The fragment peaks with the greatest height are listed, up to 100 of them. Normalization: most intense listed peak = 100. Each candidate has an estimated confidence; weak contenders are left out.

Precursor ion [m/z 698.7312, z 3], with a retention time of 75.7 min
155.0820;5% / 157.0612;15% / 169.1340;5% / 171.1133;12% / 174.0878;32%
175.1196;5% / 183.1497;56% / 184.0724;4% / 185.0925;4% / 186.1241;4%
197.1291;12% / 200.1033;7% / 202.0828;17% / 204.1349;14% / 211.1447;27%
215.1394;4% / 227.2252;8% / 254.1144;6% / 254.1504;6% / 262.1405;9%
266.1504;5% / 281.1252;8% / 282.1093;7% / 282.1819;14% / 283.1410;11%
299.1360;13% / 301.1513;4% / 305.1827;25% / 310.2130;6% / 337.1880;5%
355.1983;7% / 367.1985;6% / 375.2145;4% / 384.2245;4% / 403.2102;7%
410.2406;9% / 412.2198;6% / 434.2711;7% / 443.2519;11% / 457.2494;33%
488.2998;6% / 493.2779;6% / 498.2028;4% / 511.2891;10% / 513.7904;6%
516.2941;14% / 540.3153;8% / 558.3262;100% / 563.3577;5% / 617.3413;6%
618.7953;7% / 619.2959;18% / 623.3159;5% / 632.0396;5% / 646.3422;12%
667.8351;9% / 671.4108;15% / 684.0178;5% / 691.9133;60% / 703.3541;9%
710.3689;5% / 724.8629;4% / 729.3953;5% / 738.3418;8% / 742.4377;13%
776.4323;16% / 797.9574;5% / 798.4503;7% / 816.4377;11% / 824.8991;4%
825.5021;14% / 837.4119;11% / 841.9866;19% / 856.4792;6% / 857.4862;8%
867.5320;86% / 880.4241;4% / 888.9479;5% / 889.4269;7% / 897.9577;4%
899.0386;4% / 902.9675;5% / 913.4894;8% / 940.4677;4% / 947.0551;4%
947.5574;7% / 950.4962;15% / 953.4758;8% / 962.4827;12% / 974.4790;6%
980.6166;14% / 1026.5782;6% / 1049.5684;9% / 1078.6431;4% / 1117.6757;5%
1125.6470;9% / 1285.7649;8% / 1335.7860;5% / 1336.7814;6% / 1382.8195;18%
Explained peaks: 204.13 [y2+ +GK] | 305.18 [y3+ +T] | 558.33 [y6+ +PGV] | 671.41 [y7+ +I] | 867.53 [y9+ +PV] | 434.27 [y9++] | 980.62 [y10+ +L] | 1117.68 [y11+ +H] | 1285.76 [y13+ +PA] | 1382.82 [y14+ +P] | 691.91 [y14++] | 742.44 [y15++ +T] | 841.99 [y17++ +AQ] | 947.06 [y19++ +PI] | 202.08 [b2+ +NS] | 299.14 [b3+ +P] | 412.22 [b4+ +I] | 186.12 [y2-H2O+] | 540.32 [y6-H2O+] | 797.96 [y16-NH3++] | 184.07 [b2-H2O+] | 281.13 [b3-H2O+] | 282.11 [b3-NH3+] | 174.09 [a2+] | 384.22 [a4+] | 155.08 [internal-PG] | 169.13 [internal-PV-CO] | 183.15 [internal-PI-CO] | 185.09 [internal-SP] | 197.13 [internal-PV] | 200.10 [internal-AQ] | 211.14 [internal-PI] | 254.15 [internal-PGV] | 266.15 [internal-PPA] | 282.18 [internal-PIA] | 283.14 [internal-AQT-H2O] | 301.15 [internal-AQT] | 310.21 [internal-LPV] | 355.20 [internal-PGVT] | 367.20 [internal-TPPA] | 403.21 [internal-PPAH] | 410.24 [internal-PIAQ] | 511.29 [internal-PIAQT] | 516.29 [internal-PPAHL] | 563.36 [internal-PVIPGV] | 947.56 [y19++ M+1]
Top hit: NSPIAQTPPAHLPVIPGVTGK
Confidence in the match: secure
PTMs: none | Elemental formula: C95H156N26O27 | Precursor error: +4.0 ppm | Intensity explained: 63% | Bonds covered: 13 of 20 | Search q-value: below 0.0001 | Protein match: Eukaryotic translation initiation factor 4E-binding protein 2 (eif4ebp2, Q6NYL2) | Neutral mass: 2093.172 Da | Residues the ladder does not order: N1-S2, A5-Q6, P9-A10, P13-V14, P16-V18, G20-K21

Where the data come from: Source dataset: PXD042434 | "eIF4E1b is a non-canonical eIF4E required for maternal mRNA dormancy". The sample was prepared from Danio rerio. The study asks how the germline-specific cap-binding protein eIF4E1b stores and represses maternal mRNAs in zebrafish. Interaction partners were identified by anti-GFP immunoprecipitation with mass spectrometry from oocytes and embryos expressing GFP-tagged eIF4E1b or eIF4E1c, with wild-type lysates as bead controls. TMT proteomics of embryo stages and proteomics of mutant gonads were also performed. Protease: trypsin. MS2 fragmentation method: HCD.